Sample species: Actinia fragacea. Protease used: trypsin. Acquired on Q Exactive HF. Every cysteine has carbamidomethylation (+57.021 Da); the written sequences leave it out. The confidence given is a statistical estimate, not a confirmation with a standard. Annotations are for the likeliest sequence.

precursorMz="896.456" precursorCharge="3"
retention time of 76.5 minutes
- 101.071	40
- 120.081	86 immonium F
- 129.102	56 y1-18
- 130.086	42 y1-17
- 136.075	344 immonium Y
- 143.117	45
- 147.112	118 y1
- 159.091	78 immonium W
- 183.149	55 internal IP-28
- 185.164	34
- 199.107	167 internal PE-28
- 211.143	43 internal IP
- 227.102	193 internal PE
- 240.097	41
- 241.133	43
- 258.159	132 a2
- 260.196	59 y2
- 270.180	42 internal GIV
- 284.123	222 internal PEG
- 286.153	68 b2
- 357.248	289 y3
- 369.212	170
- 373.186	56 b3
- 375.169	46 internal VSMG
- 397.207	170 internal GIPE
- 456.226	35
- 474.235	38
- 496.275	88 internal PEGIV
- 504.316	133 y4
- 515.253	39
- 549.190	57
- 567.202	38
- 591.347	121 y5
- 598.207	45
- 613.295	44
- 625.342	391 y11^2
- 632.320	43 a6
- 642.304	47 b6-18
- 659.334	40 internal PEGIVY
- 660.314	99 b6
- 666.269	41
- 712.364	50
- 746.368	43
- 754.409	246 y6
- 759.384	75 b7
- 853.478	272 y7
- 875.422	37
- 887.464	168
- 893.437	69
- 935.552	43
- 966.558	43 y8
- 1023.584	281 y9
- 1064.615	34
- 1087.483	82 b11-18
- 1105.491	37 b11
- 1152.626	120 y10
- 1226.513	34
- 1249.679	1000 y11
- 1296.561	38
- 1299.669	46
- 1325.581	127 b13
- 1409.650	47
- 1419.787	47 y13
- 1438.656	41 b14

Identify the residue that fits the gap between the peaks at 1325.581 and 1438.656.
Gap of 113.075 observed, consistent with residue mass 113.084 for leucine or isoleucine (L/I).

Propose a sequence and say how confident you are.
WVSMGVVSDGSYGIPEGIVYSFPIK
Match confidence: confident, 99%

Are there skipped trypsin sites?
Missed cleavages: none.